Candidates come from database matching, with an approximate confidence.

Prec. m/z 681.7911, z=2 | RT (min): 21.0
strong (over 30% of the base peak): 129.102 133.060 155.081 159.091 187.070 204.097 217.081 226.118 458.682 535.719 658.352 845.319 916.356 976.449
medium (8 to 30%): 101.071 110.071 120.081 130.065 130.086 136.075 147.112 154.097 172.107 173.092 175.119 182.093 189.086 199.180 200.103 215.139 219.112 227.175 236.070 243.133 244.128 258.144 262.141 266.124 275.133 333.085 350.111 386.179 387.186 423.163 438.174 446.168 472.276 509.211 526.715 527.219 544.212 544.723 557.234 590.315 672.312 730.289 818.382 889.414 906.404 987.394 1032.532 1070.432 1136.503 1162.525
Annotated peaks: 133.060 y1, 204.097 y2, 275.133 y3, 266.124 b2, 544.212 b4, 730.289 b5, 845.319 b6, 423.163 b6^2+, 916.356 b7, 458.682 b7^2+, 987.394 b8, 544.723 b9^2+, 187.070 y2-NH3, 1070.432 b9-H2O, 535.719 b9-H2O^2+, 155.081 int(AT-H2O), 173.092 int(AT), 226.118 int(AAT-H2O), 244.128 int(AAT), 101.071 immonium Q, 110.071 immonium H, 136.075 immonium Y, 159.091 immonium W
Peptide matches: {"HQYDWDAATAAN": "near certain"}
Theoretical neutral mass: 1361.5636 Da; Mass error: +2.9 ppm; Share of listed intensity explained: 50%; Bond coverage: 9 of 11; Precursor neutral mass: 1361.568 Da; Cleavage: one end was not made by the enzyme; Order taken from the database: H1-Q2, Y3-D4

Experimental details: Sample organism: Arabidopsis thaliana. Conditions of this sample: material: anthers; time: flower stage 12-15; genotype: QQS overexpression (35S:QQS-Flag); extract: anti-FLAG immunoprecipitation. The digestion used trypsin. MS/MS on LTQ, fragmentation by HCD.